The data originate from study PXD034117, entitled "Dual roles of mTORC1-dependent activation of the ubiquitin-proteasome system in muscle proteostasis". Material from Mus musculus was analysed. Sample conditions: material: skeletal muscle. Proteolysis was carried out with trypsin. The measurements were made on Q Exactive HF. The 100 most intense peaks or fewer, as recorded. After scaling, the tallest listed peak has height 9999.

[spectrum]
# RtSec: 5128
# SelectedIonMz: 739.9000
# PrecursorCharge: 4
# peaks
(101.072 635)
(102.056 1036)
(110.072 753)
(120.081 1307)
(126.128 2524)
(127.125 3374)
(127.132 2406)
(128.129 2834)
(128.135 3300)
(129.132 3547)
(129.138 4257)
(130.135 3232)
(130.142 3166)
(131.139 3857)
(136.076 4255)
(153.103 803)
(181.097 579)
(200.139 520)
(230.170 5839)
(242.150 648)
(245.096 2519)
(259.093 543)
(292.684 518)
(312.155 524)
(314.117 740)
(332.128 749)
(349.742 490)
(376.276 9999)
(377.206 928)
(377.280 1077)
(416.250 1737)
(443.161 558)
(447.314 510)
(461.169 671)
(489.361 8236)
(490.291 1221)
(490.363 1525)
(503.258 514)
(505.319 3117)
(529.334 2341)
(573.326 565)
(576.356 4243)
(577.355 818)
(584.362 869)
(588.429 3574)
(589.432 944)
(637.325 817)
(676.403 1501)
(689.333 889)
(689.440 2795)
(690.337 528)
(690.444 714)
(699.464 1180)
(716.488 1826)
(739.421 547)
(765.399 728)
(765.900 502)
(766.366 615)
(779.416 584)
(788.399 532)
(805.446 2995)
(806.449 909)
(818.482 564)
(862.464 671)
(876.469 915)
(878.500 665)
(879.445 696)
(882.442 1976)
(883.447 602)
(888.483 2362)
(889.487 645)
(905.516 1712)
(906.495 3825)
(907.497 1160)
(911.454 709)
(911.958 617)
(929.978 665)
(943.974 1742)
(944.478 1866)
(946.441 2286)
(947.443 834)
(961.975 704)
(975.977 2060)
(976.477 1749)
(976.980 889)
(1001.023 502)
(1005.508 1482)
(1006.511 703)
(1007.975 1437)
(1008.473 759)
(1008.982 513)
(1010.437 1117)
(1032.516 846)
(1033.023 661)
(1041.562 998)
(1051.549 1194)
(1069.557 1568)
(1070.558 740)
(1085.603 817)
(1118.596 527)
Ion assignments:
| m/z | ion |
|---|---|
| 376.276 | y1 |
| 489.361 | y2 |
| 230.170 | intact tag |
| 129.138 | reporter |
| 136.076 | imm Y |
| 131.139 | reporter |
| 588.429 | y3 |
| 129.132 | reporter |
| 127.125 | reporter |
| 128.135 | reporter |
| 130.135 | reporter |
| 130.142 | reporter |
| 128.129 | reporter |
| 126.128 | reporter |
| 127.132 | reporter |
| 946.441 | b6-64 |
| 716.488 | y4 |
| 490.363 | y2 M+1 |
| 1005.508 | internal-PEK(+229.16)YEE |
| 1007.975 | b12^2+ |
| 490.291 | b2 |
| 699.464 | y4-17 |
| 1010.437 | b6 |
| 377.280 | y1 M+1 |
| 102.056 | imm E |
| 589.432 | y3 M+1 |
| 377.206 | b1 |
| 876.469 | internal-PEK(+229.16)YE |
| 584.362 | internal-PEK(+229.16) |
| 947.443 | b6-64 M+1 |
| 637.325 | b3 |
| 1008.473 | b12^2+ M+1 |
| 1006.511 | internal-PEK(+229.16)YEE M+1 |
| 101.072 | imm Q |
| 766.366 | b4 |
| 779.416 | internal-EK(+229.16)YE |
| 573.326 | b3-64 |
| 788.399 | b9-18^2+ |
| 1008.982 | b12^2+ M+2 |
Candidate: (+229.16)-M(+15.99)LM(+15.99)EEDPEK(+229.16)YEELLQVIK(+229.16) (prob. 0.90)
PTMs: a TMT 6/10/11-plex tag on the N-terminus, oxidation on M1, oxidation on M3, a TMT 6/10/11-plex tag on K9 and a TMT 6/10/11-plex tag on K18 | Chemical formula: C123[13C]12H221N24[15N]3O41S2 | Precursor mass error: -2.9 ppm | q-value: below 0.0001 | Source protein: NADPH-dependent 3-demethoxyubiquinone 3-hydroxylase, mitochondrial (Coq7, P97478) | Organism: Mus musculus